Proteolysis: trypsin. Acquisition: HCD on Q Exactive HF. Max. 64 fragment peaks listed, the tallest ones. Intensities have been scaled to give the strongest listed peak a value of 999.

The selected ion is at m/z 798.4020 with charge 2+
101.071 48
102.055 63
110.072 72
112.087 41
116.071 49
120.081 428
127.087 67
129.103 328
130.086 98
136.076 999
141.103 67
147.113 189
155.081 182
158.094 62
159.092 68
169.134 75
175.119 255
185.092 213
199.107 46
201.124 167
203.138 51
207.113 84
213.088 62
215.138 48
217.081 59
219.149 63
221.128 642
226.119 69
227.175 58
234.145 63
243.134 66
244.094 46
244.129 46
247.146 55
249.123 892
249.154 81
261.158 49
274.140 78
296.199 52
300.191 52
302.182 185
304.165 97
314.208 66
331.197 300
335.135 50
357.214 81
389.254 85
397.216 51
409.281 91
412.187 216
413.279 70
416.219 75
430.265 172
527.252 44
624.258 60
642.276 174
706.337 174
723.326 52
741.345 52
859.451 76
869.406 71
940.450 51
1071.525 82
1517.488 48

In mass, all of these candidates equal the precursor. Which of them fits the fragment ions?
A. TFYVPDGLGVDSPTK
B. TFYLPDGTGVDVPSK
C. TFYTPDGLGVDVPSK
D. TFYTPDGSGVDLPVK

Final answer: B, TFYLPDGTGVDVPSK. Tally of matched b and y ions: 4 for A, 8 for B, 6 for C and 3 for D.

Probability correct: 0.99
Peak identities:
120.08 F immonium
129.10 y1-H2O+
130.09 y1-NH3+
136.08 Y immonium
147.11 y1+
185.09 int PS
213.09 int PD
221.13 a2+
234.15 y2+
249.12 b2+
331.20 y3+
412.19 b3+
430.27 y4+
859.45 y9+
1071.53 y11+